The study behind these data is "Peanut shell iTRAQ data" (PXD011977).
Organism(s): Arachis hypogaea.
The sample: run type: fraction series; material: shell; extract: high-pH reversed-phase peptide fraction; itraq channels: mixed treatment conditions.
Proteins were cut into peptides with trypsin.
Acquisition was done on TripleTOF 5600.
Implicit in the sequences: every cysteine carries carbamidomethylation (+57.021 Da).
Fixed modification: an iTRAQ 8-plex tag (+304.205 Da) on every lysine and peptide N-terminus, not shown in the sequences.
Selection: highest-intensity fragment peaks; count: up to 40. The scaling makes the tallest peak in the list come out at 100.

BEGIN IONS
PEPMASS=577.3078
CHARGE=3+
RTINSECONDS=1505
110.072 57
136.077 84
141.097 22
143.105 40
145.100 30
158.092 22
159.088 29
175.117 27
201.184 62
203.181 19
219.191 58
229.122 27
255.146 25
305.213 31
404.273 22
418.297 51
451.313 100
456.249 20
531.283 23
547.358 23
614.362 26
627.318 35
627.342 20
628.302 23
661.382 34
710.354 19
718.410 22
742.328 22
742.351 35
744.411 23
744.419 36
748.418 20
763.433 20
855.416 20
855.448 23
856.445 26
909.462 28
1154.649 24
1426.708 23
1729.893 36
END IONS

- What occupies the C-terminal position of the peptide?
  Arginine [R].

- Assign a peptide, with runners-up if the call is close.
  LENTLLDGNPSPR (high, 99%)

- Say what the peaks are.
  418.297: b1, 744.419: b4-H2O, 742.351: y7, 627.318: y6, 661.382: b3, 305.213: tag ion, 175.117: y1, 255.146: y2-NH3, 547.358: b2, 158.092: y1-NH3, 855.416: y8, 456.249: y4

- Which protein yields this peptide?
  non-specific serine/threonine protein kinase (Ahy_A01g003036, A0A445ARV9), residues 127 to 139.

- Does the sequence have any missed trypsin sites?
  None were missed.

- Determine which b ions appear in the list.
  b1, b2 and b3.